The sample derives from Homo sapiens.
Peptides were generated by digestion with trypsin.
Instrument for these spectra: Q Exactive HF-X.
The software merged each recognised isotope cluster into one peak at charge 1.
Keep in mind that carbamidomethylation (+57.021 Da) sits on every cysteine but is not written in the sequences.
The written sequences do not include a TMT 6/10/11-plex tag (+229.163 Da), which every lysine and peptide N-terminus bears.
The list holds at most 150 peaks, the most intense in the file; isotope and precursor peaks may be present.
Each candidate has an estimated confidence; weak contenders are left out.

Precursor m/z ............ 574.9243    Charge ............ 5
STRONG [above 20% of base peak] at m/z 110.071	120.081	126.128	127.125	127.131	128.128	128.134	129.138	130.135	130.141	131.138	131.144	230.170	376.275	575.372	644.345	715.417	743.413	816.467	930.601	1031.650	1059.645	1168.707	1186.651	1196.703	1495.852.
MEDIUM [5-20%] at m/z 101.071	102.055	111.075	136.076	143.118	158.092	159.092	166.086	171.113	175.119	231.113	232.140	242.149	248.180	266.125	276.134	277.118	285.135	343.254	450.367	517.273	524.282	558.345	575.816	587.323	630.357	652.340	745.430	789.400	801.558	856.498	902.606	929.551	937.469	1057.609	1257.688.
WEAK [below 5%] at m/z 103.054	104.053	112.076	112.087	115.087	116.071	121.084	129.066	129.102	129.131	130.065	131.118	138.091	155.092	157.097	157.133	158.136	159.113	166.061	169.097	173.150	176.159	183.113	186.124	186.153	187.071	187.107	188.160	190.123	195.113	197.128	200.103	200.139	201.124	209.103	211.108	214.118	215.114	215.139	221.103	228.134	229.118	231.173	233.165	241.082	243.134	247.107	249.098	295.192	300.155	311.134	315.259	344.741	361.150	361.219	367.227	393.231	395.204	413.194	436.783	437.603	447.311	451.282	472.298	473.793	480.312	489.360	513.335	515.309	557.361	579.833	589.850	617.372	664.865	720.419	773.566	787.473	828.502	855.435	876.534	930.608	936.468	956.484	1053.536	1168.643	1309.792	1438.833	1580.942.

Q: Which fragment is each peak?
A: 101.071 = imm Q; 102.055 = imm E; 110.071 = imm H; 111.075 = imm H isotope; 112.087 = imm R-NH3; 120.081 = imm F; 121.084 = imm F isotope; 126.128 = reporter; 127.125 = reporter; 127.131 = reporter; 128.128 = reporter; 128.134 = reporter; 129.131 = reporter; 129.138 = reporter; 130.135 = reporter; 130.141 = reporter; 131.138 = reporter; 131.144 = reporter; 136.076 = imm Y; 158.092 = y1-NH3; 175.119 = y1; 230.170 = cleaved tag; 231.173 = cleaved tag isotope; 300.155 = internal LEG; 344.741 = b2(2+); 361.219 = y3; 395.204 = y6(2+); 413.194 = internal FHQ; 524.282 = y4; 589.850 = b6-H2O(2+); 652.340 = y5; 773.566 = a3; 789.400 = y6; 801.558 = b3; 902.606 = a4; 930.601 = b4; 936.468 = y7; 1031.650 = a5; 1059.645 = b5; 1168.707 = a6; 1196.703 = b6; 1309.792 = b7; 1438.833 = b8; 1495.852 = b9

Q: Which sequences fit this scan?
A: TKLEEHLEGIVNIFHQYSVR (prob. 99%)